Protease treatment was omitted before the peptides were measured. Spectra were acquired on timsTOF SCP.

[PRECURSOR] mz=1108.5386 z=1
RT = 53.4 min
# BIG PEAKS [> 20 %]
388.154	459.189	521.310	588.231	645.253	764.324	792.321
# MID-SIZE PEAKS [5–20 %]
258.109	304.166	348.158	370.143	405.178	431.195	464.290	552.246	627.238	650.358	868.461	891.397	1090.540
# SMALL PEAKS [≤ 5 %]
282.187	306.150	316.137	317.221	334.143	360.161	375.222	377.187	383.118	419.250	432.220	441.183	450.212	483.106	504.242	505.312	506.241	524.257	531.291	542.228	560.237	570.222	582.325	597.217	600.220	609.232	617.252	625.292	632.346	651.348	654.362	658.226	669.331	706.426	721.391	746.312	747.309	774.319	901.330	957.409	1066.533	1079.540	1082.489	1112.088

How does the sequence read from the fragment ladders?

The precursor sits at m/z 1108.5386 with charge 1+, so the neutral mass is 1107.531 Da.

y series read C-terminus first; origin at water plus a proton (19.018):
y 317.221: +298.203 = residues left unassigned
y 464.290: +147.069 = F
y 521.310: +57.020 = G
y 650.358: +129.048 = E
y 721.391: +71.033 = A
y 868.461: +147.070 = F
Remainder from the last y ion to MH+: 240.08 = tentatively C + H, order unknown

b series, read from the N-terminus, starting from a proton (1.007):
b 388.154: +387.147 = residues left unassigned
b 459.189: +71.035 = A
b 588.231: +129.042 = E
b 645.253: +57.022 = G
b 792.321: +147.068 = F
b 891.397: +99.076 = V
Step from the final b ion to the whole peptide (MH+ - H2O): 199.13 = tentatively A + K, order unknown

From these steps alone: [240.08]FAEGFV[199.13].

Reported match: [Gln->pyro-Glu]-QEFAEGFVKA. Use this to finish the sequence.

- [Gln->pyro-Glu]-QE: calculated 240.075, observed 240.08
- KA: calculated 199.132, observed 199.13
The whole peptide comes to 1107.524 Da, against 1107.531 measured.

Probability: 99%
What each peak is: 258.109 [internal AEG]; 304.166 [internal GFV]; 317.221 [y3]; 334.143 [internal EGF]; 348.158 [internal EFA]; 360.161 [a3]; 388.154 [b3]; 405.178 [internal FAEG]; 431.195 [a4]; 459.189 [b4]; 464.290 [y4]; 521.310 [y5]; 560.237 [a5]; 570.222 [b5-H2O]; 588.231 [b5]; 617.252 [a6]; 627.238 [b6-H2O]; 632.346 [y6-H2O]; 645.253 [b6]; 650.358 [y6]; 721.391 [y7]; 764.324 [a7]; 774.319 [b7-H2O]; 792.321 [b7]; 868.461 [y8]; 891.397 [b8]; 1090.540 [p-H2O]